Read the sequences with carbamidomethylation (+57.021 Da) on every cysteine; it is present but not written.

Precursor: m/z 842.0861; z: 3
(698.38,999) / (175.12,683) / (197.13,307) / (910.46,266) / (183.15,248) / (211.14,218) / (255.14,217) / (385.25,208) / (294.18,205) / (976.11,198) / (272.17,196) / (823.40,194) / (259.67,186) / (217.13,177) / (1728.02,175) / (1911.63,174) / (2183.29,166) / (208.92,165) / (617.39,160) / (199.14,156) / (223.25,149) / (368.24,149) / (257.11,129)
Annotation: 175.12 is y1, 183.15 is internal LP-28, 199.14 is b2, 211.14 is internal LP, 255.14 is y2-17, 272.17 is y2, 385.25 is y3, 698.38 is y6, 910.46 is y8
Candidates, best first: {"VVEGWFAGQQFDHLPDPSELPR": "highly likely, 90%"}
Modified residues: none | Chemical formula: C116H166N30O34 | Calculated monoisotopic mass: 2523.2183 Da | Mass error: +7.2 ppm | Share of listed intensity explained: 56% | Backbone bonds with an ion: 6 of 21 | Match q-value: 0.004 | Protein's organism: Chlamydomonas reinhardtii | Precursor neutral mass: 2523.236 Da | Cleavage: one end was not made by the enzyme | Stretches of unproven order: E3-L14, P15-D16, P17-E19

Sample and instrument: This one is from Chlamydomonas reinhardtii. Recorded for this sample: strain: M32; genotype: wild type; material: isolated cilia. The protein sample was treated with trypsin for digestion. Note that the data were acquired on Q Exactive HF with HCD fragmentation.